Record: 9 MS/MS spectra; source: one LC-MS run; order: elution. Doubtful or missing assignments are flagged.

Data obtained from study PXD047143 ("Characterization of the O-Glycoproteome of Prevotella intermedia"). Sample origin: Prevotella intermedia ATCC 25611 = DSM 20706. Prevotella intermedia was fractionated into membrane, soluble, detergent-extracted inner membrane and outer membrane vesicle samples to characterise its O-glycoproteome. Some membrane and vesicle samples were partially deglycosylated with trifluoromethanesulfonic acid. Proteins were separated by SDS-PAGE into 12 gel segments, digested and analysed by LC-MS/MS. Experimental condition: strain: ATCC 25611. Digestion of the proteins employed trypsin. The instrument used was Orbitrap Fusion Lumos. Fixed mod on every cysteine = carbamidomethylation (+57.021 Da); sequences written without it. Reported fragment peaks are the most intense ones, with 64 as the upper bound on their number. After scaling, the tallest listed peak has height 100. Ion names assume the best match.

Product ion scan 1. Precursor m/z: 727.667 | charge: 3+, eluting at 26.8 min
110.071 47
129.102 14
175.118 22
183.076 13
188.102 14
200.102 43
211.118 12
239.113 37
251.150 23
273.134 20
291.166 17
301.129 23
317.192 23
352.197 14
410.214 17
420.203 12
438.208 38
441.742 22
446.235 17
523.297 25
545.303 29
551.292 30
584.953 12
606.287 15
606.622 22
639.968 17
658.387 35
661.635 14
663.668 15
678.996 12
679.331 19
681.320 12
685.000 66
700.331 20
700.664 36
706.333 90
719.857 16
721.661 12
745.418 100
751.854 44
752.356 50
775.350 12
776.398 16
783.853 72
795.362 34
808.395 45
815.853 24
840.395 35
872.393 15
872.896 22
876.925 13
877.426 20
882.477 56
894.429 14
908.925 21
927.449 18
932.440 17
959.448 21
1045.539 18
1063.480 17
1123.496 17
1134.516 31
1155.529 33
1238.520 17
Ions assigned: 175.118 y1, 317.192 y3, 446.235 y4, 545.303 y5, 658.387 y6, 745.418 y7, 882.477 y8, 441.742 y8 2+, 1045.539 y9, 815.853 y14 2+, 872.393 y15 2+, 200.102 b2, 438.208 b4, 551.292 b5, 783.853 y14-CH4SO 2+, 840.395 y15-CH4SO 2+, 183.076 b2-NH3, 410.214 a4, 523.297 a5, 706.333 parent-CH4SO 3+, 721.661 parent-H2O 3+, 352.197 internal-THL, 110.071 immonium H, 872.896 y15 2+ M+1
Putative peptide: AQTHLGSM(+31.99)M(+15.99)MYHSIVEAAR - 30%; alternatively AQTHLGSMM(+31.99)M(+15.99)YHSIVEAAR - 30%; alternatively AQTHLGSM(+31.99)MM(+15.99)YHSIVEAAR - 30%

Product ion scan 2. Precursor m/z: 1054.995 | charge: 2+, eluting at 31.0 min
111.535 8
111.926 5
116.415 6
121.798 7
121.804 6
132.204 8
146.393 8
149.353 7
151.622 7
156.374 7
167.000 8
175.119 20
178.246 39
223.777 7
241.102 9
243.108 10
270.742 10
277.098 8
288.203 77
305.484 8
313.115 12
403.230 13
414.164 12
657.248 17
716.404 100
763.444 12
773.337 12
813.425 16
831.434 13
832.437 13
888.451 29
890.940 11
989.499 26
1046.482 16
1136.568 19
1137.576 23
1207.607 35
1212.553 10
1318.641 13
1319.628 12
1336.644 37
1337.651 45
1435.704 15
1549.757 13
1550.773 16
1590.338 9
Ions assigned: 175.119 y1, 288.203 y2, 403.230 y3, 716.404 y6, 831.434 y7, 888.451 y8, 989.499 y9, 1136.568 y10, 1207.607 y11, 1336.644 y12, 1435.704 y13, 1549.757 y14, 773.337 b8, 813.425 y7-H2O, 1318.641 y12-H2O, 1319.628 y12-NH3, 313.115 b4-H2O, 414.164 b5-H2O, 657.248 b7-NH3, 1046.482 parent-NH3 2+, 243.108 internal-QN, 832.437 y7 M+1, 1137.576 y10 M+1, 1337.651 y12 M+1, 1550.773 y14 M+1
Putative peptide: GDGTTQNVEAFTGN(+0.98)GKQDIR - 99%

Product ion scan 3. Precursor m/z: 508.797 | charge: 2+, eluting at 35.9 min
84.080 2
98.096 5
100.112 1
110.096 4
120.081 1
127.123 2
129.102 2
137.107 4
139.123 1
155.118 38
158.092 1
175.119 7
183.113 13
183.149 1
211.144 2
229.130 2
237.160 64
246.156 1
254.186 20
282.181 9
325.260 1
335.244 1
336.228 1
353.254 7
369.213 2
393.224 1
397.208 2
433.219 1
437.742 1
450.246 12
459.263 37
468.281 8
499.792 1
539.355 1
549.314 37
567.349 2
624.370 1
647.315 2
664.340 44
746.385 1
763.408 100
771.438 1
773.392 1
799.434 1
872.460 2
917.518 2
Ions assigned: nothing assigned
Putative peptide: unassigned

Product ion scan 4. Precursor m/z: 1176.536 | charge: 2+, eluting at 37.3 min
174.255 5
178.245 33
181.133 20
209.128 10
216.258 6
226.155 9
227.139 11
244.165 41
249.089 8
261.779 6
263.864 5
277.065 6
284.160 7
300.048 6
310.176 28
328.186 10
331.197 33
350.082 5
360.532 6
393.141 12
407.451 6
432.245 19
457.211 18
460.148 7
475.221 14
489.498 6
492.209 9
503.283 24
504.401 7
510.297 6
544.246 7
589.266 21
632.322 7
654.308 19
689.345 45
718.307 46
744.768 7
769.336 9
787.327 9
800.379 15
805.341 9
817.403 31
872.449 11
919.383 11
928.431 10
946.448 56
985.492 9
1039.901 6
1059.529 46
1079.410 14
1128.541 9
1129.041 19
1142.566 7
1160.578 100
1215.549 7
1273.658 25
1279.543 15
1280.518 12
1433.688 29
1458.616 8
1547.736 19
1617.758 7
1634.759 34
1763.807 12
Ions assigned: 244.165 y2, 331.197 y3, 432.245 y4, 503.283 y5, 632.322 y6, 689.345 y7, 817.403 y8, 946.448 y9, 1059.529 y10, 1160.578 y11, 1273.658 y12, 1433.688 y13, 1547.736 y14, 1634.759 y15, 1763.807 y16, 227.139 b2, 328.186 b3, 475.221 b4, 589.266 b5, 718.307 b6, 805.341 b7, 919.383 b8, 1079.410 b9, 226.155 y2-H2O, 800.379 y8-NH3, 928.431 y9-H2O, 1142.566 y11-H2O, 209.128 b2-H2O, 310.176 b3-H2O, 457.211 b4-H2O, 654.308 b6-CH4SO, 787.327 b7-H2O, 249.089 internal-TM(+15.99)
Putative peptide: (+26.02)-LSTM(+15.99)NESNCITLEQGEATSPK - 90%

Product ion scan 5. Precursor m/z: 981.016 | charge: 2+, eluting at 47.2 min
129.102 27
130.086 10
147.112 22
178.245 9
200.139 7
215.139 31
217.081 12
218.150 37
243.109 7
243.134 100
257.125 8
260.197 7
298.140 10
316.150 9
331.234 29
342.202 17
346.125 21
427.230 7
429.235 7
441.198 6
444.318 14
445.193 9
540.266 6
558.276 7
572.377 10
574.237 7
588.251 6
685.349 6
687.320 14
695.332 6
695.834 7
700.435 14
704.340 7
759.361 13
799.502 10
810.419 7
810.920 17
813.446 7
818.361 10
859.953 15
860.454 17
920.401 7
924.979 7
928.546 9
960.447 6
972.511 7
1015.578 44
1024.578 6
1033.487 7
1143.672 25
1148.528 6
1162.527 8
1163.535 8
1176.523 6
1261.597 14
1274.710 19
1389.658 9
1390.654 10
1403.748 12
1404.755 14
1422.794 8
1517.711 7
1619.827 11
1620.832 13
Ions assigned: 147.112 y1, 218.150 y2, 331.234 y3, 444.318 y4, 572.377 y5, 700.435 y6, 799.502 y7, 928.546 y8, 1015.578 y9, 1143.672 y10, 1274.710 y11, 1403.748 y12, 1619.827 y14, 810.419 y14 2+, 859.953 y15 2+, 243.134 b2, 342.202 b3, 429.235 b4, 558.276 b5, 687.320 b6, 818.361 b7, 1033.487 b9, 1162.527 b10, 1261.597 b11, 1389.658 b12, 695.332 b12 2+, 1517.711 b13, 759.361 b13 2+, 129.102 y1-H2O, 130.086 y1-NH3, 200.139 y2-H2O, 540.266 b5-H2O, 215.139 a2, 972.511 parent-NH3 2+, 217.081 internal-SE, 257.125 internal-QQ, 298.140 internal-EVS-H2O, 316.150 internal-EVS, 346.125 internal-SEE, 445.193 internal-EVSE, 695.834 b12 2+ M+1, 860.454 y15 2+ M+1, 1163.535 b10 M+1, 1390.654 b12 M+1, 1404.755 y12 M+1, 1620.832 y14 M+1
Putative peptide: IEVSEEMKSEVQQLLAK - 99%

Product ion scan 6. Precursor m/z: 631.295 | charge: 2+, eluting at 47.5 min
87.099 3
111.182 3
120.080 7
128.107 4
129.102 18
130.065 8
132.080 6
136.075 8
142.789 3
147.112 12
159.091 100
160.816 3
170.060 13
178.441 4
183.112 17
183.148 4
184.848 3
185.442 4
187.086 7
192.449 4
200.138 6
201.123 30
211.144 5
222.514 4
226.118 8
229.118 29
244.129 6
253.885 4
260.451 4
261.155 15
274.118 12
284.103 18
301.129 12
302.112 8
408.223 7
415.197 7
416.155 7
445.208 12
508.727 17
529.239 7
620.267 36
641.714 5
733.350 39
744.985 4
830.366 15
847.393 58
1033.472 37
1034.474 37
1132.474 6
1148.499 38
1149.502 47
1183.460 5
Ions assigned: 147.112 y1, 261.155 y2, 408.223 y3, 620.267 y5, 733.350 y6, 847.393 y7, 1033.472 y8, 1148.499 y9, 229.118 b2, 415.197 b3, 529.239 b4, 129.102 y1-H2O, 244.129 y2-NH3, 830.366 y7-NH3, 508.727 y8-NH3 2+, 201.123 a2, 274.118 internal-DW-CO, 301.129 internal-WN, 302.112 internal-DW, 416.155 internal-DWN, 120.080 immonium F, 159.091 immonium W, 1034.474 y8 M+1, 1149.502 y9 M+1
Putative peptide: IDWNIN(-17.03)DFNK - 75%; alternatively another sequence or form - 25%

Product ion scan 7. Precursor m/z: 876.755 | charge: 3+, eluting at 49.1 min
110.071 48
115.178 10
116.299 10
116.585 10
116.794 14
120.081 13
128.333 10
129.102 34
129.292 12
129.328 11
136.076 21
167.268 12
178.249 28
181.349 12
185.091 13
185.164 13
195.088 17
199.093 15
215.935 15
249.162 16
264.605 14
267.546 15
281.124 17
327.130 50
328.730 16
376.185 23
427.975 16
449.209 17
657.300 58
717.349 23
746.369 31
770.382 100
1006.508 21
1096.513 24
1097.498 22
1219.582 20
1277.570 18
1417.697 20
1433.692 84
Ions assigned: 376.185 y3, 746.369 y6, 1006.508 y8, 1433.692 y12, 717.349 y12 2+, 657.300 b6, 770.382 b7, 1096.513 b10, 129.102 y1-H2O, 185.091 internal-PS, 195.088 internal-HG, 327.130 internal-PDN, 110.071 immonium H, 120.081 immonium F, 136.076 immonium Y
Putative peptide: AHGDYILPDNVPSNEFLNLE(+14.02)NDK - 35%; alternatively another sequence or form - 65%

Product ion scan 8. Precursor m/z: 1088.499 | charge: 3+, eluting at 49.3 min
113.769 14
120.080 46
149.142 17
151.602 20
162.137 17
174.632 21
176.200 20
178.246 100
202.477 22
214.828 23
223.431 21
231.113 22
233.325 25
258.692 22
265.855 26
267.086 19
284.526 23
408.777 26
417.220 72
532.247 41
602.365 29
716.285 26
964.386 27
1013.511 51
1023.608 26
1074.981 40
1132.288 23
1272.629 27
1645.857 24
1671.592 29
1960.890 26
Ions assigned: 417.220 y4, 532.247 y5, 1013.511 y9, 1272.629 y12, 1074.981 y19 2+, 231.113 b2-H2O, 120.080 immonium F
Putative peptide: FTFENLYSLYGDNTYYTGTPQQKN(+0.98)GNAR - 60%; alternatively another sequence or form - 40%

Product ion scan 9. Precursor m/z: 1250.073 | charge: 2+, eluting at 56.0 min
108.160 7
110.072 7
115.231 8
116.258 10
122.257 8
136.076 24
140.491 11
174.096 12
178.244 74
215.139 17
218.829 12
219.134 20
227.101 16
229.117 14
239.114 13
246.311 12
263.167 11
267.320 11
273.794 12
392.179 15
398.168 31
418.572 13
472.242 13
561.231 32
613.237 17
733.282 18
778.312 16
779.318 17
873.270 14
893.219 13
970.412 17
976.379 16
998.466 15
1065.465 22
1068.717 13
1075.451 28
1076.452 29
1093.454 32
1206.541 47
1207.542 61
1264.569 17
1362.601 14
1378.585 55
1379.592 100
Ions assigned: 219.134 y2, 239.114 b2, 778.312 b7, 1093.454 b10, 1206.541 b11, 1378.585 b13, 613.237 b6-H2O, 976.379 b9-H2O, 1075.451 b10-H2O, 1065.465 a10, 392.179 internal-YVE, 398.168 internal-PEGN, 561.231 internal-PEGNY, 110.072 immonium H, 136.076 immonium Y, 779.318 b7 M+1, 1076.452 b10-H2O M+1, 1207.542 b11 M+1, 1379.592 b13 M+1
Putative peptide: HTGDGYFESVIGDPEGNYVELTV at M+1 - 90%